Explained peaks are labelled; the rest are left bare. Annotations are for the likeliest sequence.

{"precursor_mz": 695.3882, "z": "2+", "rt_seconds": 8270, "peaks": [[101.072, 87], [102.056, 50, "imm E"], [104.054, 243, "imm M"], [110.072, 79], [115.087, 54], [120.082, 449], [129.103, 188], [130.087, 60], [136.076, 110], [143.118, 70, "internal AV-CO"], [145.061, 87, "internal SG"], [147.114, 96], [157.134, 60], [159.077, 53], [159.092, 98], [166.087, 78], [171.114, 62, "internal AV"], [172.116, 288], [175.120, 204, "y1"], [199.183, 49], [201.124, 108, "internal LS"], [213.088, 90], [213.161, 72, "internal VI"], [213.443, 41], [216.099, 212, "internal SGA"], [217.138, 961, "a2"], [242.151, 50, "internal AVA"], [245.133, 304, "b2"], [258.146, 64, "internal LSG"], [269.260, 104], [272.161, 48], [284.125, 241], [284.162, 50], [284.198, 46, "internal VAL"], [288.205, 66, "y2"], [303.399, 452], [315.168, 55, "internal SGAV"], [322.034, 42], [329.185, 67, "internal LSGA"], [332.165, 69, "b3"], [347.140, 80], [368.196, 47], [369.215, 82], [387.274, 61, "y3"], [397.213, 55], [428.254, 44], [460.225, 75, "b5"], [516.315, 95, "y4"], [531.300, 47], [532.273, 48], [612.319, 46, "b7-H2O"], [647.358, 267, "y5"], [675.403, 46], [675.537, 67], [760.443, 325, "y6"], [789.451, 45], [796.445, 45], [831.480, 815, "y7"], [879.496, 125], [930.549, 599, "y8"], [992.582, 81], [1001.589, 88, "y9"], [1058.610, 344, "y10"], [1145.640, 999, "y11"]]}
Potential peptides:
#1 MLSGAVALMEVIR (confidence 0.99)
Mods: none; Precursor error: +7.1 ppm; Cleavages seen: 11 of 12; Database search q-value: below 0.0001; Protein match: 3-dehydrosphinganine reductase (Kdsr, Q9VBU5); Position in protein: 71-83; Species: Drosophila melanogaster; Precursor neutral mass: 1388.762 Da; Residues the ladder does not order: M1-L2

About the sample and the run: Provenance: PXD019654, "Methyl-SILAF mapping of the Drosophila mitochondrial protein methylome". The biological material was derived from Drosophila melanogaster. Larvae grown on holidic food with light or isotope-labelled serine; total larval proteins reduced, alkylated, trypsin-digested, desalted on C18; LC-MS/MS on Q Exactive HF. The digestion used trypsin. Fragmented by HCD.